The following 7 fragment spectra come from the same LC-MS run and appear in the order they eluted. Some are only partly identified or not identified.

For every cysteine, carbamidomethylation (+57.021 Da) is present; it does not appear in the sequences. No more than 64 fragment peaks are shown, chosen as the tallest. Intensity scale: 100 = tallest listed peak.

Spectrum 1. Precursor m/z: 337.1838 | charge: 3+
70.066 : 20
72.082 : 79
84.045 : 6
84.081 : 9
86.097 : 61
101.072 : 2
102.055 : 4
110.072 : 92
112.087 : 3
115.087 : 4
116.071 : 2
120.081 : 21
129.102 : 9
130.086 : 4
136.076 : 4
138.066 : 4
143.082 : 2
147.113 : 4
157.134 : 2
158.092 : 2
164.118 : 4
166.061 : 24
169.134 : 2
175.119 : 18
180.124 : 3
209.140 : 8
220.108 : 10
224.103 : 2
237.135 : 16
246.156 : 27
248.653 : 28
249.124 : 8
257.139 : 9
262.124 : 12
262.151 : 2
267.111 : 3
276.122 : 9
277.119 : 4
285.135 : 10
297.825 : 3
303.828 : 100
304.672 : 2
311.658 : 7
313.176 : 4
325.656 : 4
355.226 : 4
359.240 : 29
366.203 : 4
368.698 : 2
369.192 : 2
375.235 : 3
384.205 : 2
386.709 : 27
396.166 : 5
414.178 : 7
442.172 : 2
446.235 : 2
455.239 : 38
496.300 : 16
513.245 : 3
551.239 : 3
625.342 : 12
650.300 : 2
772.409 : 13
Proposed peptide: VHFEHLAR picked at isotope +1
Match confidence: very likely, 90%
Mods: none
Formula: C46H69N15O11
Calculated monoisotopic mass: 1007.5301 Da
Neutral mass: 1008.530 Da (M+1 peak)
Explained peaks: 175.12 y1, 246.16 y2, 359.24 y3, 180.12 y3^2, 496.30 y4, 248.65 y4^2, 625.34 y5, 313.18 y5^2, 772.41 y6, 386.71 y6^2, 455.24 y7^2, 303.83 y7^3, 237.14 b2, 384.21 b3, 513.25 b4, 650.30 b5, 325.66 b5^2, 158.09 y1-17, 446.24 y7-18^2, 209.14 a2, 249.12 FE-28 internal, 257.14 HF-28 internal, 267.11 EH internal, 277.12 FE internal, 285.14 HF internal, 396.17 HFE-18 internal, 414.18 HFE internal, 551.24 HFEH internal, 72.08 imm(V), 84.05 imm(E-18), 86.10 imm(L/I), 102.06 imm(E), 110.07 imm(H), 112.09 imm(R-17), 120.08 imm(F)

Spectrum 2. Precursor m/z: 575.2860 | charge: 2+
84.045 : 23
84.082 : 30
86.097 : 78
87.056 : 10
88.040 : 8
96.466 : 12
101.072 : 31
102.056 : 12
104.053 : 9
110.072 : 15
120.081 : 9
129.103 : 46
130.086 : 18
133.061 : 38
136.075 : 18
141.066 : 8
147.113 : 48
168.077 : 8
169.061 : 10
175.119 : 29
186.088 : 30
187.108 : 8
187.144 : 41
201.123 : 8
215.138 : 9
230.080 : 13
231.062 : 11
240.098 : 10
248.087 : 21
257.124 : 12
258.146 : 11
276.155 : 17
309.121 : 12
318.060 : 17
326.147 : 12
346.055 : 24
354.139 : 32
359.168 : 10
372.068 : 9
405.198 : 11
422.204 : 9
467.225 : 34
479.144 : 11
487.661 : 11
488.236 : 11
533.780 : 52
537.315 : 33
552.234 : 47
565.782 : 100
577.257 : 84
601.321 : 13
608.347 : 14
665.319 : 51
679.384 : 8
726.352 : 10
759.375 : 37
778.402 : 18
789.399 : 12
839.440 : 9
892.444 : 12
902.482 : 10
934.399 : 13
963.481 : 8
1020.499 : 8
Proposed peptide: QGANLIM(ox)EEK picked at isotope +1
Match confidence: near certain, 99%
Mods: oxidation on M7
Formula: C47H81N13O18S
Calculated monoisotopic mass: 1147.5543 Da
Neutral mass: 1148.557 Da (M+1 peak)
Explained peaks: 147.11 y1, 276.16 y2, 405.20 y3, 552.23 y4, 665.32 y5, 778.40 y6, 892.44 y7, 963.48 y8, 1020.50 y9, 186.09 b2, 257.12 b3, 129.10 y1-18, 130.09 y1-17, 258.15 y2-18, 488.24 y4-64, 601.32 y5-64, 168.08 b2-18, 169.06 b2-17, 240.10 b3-17, 354.14 b4-17, 467.23 b5-17, 101.07 a1, 565.78 precursor-18^2, 84.05 imm(E-18), 84.08 imm(K-17), 86.10 imm(L/I), 87.06 imm(N), 102.06 imm(E), 104.05 imm(M)

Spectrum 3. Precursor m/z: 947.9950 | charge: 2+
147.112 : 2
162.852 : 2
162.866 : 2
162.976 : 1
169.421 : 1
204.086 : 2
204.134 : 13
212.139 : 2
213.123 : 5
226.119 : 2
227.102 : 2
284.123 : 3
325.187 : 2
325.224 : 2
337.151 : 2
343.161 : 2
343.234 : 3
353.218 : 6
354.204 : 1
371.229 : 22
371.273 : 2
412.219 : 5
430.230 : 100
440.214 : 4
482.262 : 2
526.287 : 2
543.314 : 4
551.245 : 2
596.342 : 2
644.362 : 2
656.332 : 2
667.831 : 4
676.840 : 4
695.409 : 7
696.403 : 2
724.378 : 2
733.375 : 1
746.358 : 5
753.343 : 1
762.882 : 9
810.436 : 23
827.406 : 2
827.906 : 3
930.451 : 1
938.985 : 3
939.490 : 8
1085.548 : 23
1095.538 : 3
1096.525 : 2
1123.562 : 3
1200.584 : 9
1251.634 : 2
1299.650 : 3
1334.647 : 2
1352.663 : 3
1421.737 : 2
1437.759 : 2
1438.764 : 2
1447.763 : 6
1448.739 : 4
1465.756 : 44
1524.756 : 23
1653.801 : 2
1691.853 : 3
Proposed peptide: KIEPQVDPSEQTIPEGK
Match confidence: near certain, 99%
Mods: none
Formula: C82H135N21O30
Calculated monoisotopic mass: 1893.9684 Da
Neutral mass: 1893.975 Da
Explained peaks: 147.11 y1, 204.13 y2, 430.23 y4, 543.31 y5, 644.36 y6, 1085.55 y10, 1200.58 y11, 1299.65 y12, 1524.76 y14, 762.88 y14^2, 1653.80 y15, 827.41 y15^2, 371.23 b3, 596.34 b5, 695.41 b6, 810.44 b7, 1123.56 b10, 1352.66 b12, 676.84 b12^2, 1465.76 b13, 733.38 b13^2, 1691.85 b15, 412.22 y4-18, 526.29 y5-17, 353.22 b3-18, 354.20 b3-17, 667.83 b12-18^2, 1448.74 b13-17, 724.38 b13-18^2, 343.23 a3, 1437.76 a13, 938.99 precursor-18^2, 226.12 PQ internal, 227.10 EP internal, 284.12 PEG internal, 325.19 PQV internal, 343.16 QVD internal, 440.21 PQVD internal, 827.91 y15^2 13C, 1438.76 a13 13C

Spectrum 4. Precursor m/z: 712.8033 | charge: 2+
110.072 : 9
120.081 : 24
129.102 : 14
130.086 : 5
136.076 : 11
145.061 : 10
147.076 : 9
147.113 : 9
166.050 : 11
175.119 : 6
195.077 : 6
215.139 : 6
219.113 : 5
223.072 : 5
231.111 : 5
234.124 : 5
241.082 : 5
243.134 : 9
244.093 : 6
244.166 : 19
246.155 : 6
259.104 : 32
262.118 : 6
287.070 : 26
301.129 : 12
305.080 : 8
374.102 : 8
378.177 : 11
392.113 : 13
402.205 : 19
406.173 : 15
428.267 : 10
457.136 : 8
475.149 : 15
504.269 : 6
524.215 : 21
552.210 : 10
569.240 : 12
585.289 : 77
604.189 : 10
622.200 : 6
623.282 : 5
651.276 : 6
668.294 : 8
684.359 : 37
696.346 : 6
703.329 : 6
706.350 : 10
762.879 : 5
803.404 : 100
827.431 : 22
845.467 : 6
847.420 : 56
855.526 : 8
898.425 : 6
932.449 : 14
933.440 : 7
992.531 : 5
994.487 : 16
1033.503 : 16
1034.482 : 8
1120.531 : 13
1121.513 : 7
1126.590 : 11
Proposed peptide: (ac)-M(ox)DSTEPPFSEAR
Match confidence: likely, 70%
Neutral mass: 1423.592 Da
Explained peaks: 175.12 y1, 246.16 y2, 706.35 y6, 803.40 y7, 402.21 y7^2, 932.45 y8, 1033.50 y9, 1120.53 y10, 305.08 b2, 392.11 b3, 622.20 b5, 241.08 b2-64, 287.07 b2-18, 374.10 b3-18, 475.15 b4-18, 604.19 b5-18, 120.08 imm(F)

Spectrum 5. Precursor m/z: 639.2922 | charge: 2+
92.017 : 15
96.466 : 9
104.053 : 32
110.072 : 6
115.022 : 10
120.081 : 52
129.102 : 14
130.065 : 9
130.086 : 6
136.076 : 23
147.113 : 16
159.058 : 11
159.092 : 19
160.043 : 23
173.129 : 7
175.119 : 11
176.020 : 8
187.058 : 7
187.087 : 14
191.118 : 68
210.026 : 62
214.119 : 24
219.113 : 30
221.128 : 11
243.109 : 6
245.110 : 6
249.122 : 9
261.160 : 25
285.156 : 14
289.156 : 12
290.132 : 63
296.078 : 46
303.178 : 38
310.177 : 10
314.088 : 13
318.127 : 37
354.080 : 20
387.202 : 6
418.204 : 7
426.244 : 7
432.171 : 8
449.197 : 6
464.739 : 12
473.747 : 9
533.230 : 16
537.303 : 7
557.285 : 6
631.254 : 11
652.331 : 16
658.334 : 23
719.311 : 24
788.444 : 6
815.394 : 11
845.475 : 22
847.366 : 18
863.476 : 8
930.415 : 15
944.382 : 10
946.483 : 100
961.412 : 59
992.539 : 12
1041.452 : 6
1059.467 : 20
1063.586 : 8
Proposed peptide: AFEDYN(deam)GGIYK
Match confidence: very likely, 90%
Mods: deamidation on N6
Formula: C59H80N12O20
Calculated monoisotopic mass: 1276.5612 Da
Neutral mass: 1276.570 Da
Explained peaks: 147.11 y1, 310.18 y2, 537.30 y5, 652.33 y6, 815.39 y7, 930.42 y8, 1059.47 y9, 219.11 b2, 129.10 y1-18, 130.09 y1-17, 1041.45 y9-18, 191.12 a2, 120.08 imm(F), 136.08 imm(Y)

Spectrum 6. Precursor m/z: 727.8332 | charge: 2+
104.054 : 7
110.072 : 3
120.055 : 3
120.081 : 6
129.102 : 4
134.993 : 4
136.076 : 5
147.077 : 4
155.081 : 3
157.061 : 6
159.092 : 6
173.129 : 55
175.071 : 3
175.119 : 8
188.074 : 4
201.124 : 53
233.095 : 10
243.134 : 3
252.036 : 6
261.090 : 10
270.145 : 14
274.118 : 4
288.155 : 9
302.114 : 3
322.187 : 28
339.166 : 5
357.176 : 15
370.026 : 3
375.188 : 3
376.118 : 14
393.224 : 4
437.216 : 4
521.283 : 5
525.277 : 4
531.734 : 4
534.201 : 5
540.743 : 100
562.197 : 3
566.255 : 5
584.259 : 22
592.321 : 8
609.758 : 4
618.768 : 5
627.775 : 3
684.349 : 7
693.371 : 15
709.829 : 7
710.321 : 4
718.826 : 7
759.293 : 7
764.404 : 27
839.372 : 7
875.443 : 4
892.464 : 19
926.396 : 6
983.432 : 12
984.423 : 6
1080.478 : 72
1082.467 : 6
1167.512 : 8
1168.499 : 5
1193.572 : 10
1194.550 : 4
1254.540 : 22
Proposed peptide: MEDWQATAQFAR picked at isotope +1
Match confidence: near certain, 98%
Mods: none
Formula: C63H92N18O20S
Calculated monoisotopic mass: 1452.6456 Da
Neutral mass: 1453.652 Da (M+1 peak)
Explained peaks: 175.12 y1, 393.22 y3, 521.28 y4, 592.32 y5, 693.37 y6, 764.40 y7, 892.46 y8, 1193.57 y10, 261.09 b2, 376.12 b3, 562.20 b4, 875.44 y8-17, 233.10 a2, 534.20 a4, 104.05 imm(M), 120.08 imm(F), 159.09 imm(W)

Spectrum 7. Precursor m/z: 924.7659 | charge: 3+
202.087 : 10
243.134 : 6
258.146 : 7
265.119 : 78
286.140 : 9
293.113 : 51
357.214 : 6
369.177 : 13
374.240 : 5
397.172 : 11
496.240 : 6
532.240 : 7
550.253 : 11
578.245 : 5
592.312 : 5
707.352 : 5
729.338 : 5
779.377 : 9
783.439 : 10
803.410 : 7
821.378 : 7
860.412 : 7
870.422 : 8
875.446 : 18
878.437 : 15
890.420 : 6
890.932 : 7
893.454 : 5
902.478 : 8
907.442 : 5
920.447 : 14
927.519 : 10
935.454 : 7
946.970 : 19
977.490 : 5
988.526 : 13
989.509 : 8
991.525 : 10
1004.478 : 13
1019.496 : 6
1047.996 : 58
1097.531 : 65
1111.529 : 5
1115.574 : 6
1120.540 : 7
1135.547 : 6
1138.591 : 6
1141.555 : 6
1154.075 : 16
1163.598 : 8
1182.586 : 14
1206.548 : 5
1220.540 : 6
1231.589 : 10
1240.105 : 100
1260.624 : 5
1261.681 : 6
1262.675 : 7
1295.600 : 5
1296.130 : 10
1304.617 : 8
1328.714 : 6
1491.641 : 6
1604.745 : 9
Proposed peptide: YEN(deam)GIVSDIEFDREDLPWSMNIK picked at isotope +1
Match confidence: very likely, 90%
Mods: deamidation on N3
Formula: C123H183N29O42S
Calculated monoisotopic mass: 2770.2796 Da
Neutral mass: 2771.276 Da (M+1 peak)
Explained peaks: 374.24 y3, 592.31 y5, 875.45 y7, 988.53 y8, 890.42 y14^2, 946.97 y15^2, 1004.48 y16^2, 1048.00 y17^2, 1097.53 y18^2, 1154.08 y19^2, 1182.59 y20^2, 1240.11 y21^2, 1304.62 y22^2, 293.11 b2, 578.25 b5, 357.21 y3-17, 1231.59 y21-17^2, 1295.60 y22-18^2, 265.12 a2, 550.25 a5, 243.13 IE internal, 286.14 N(deam)GI internal, 729.34 PWSMNI internal

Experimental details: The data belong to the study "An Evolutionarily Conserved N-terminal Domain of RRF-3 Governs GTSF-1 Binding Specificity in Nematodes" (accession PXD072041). The study's record names Caenorhabditis briggsae and Pristionchus pacificus. Recorded for this sample: material: whole animals (gravid adults); genotype: wild type; treatment: IgG control (rabbit IgG); time: adult; extract: immunoprecipitation. For digestion, trypsin was used. Instrument: Q Exactive Plus; fragmentation: HCD.